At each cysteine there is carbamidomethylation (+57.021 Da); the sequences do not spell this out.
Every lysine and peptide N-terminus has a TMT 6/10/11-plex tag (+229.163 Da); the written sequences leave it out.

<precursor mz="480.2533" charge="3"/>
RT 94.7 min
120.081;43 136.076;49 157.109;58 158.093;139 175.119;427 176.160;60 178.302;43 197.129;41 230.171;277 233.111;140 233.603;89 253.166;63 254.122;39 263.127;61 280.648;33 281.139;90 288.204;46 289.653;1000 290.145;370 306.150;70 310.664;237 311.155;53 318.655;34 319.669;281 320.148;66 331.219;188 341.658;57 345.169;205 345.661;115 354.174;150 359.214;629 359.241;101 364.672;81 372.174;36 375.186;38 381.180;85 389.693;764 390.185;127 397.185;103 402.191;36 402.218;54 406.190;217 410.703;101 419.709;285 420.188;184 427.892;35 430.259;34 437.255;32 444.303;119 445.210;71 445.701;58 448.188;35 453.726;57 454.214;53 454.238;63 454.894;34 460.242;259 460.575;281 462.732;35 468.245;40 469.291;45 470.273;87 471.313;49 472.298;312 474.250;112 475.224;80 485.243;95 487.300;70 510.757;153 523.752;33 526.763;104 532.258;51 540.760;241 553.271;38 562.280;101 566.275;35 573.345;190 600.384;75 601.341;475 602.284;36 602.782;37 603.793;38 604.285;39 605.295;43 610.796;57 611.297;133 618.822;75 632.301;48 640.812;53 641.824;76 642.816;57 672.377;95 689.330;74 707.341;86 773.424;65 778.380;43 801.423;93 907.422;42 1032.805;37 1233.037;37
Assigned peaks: y1-H2O (157.109); y1-NH3 (158.093); y1 (175.119); whole tag (230.171); y2 (288.204); a1 (331.219); b1 (359.214); y3 (359.241); y6-H2O++ (375.186); y7-H2O++ (410.703); y7++ (419.709); a2 (444.303); y4-H2O (469.291); y4-NH3 (470.273); b2 (472.298); prec-H2O+++ (474.250); y8-H2O++ (475.224); y4 (487.300); y9-NH3++ (532.258); a3 (573.345); y5 (600.384); b3 (601.341); b4 (672.377)
Matches:
#1 EIEAEIQALR plus a calcium ion in place of two protons (+37.947 Da), site not determined: fairly high, 90%

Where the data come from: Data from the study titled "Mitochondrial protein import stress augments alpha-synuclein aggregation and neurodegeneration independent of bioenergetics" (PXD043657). Sample origin: Mus musculus. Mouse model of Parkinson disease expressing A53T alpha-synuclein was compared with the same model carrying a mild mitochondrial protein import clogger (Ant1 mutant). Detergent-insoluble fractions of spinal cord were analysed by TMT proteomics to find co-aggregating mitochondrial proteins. Sample conditions: material: spinal cord, Triton X-100 insoluble fraction; extract: 0.5% Triton X-100 insoluble fraction. The enzyme used for digestion was trypsin. Instrument = Orbitrap Fusion Lumos.